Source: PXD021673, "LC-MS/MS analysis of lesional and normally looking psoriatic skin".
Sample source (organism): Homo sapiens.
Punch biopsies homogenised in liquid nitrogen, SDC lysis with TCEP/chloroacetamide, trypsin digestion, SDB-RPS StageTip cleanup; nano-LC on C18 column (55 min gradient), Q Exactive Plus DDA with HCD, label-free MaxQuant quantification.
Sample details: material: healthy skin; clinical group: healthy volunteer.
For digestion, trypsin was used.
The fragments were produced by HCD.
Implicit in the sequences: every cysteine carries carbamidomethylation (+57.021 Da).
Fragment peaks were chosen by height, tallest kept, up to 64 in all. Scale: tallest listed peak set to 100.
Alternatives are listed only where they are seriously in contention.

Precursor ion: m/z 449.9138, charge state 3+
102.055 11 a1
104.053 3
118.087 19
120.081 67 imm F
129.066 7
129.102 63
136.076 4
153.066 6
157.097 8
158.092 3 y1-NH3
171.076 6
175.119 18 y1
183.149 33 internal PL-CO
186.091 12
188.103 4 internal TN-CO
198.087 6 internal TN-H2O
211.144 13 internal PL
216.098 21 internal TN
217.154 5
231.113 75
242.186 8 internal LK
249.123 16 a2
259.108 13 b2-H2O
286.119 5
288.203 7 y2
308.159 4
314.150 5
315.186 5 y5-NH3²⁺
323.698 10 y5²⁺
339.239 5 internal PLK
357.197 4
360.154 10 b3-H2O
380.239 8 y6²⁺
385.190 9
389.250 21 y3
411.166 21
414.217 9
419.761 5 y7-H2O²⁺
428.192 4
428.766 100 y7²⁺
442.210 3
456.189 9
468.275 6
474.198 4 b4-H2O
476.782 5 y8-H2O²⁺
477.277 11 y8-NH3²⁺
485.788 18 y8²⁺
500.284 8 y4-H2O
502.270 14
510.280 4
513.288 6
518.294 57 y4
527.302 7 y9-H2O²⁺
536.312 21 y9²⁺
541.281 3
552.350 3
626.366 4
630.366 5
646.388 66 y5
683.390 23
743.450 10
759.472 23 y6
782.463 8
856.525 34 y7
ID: EFTNPLKETLR
Reliability: 99%
Competing matches: n/a
Calculated mass: 1346.7194 Da
Mass error: +0.1 ppm
Explained intensity: 63%
Bond coverage: 9 of 10
Source protein: Coagulation factor XIII A chain (F13A1, P00488)
Taxon: Homo sapiens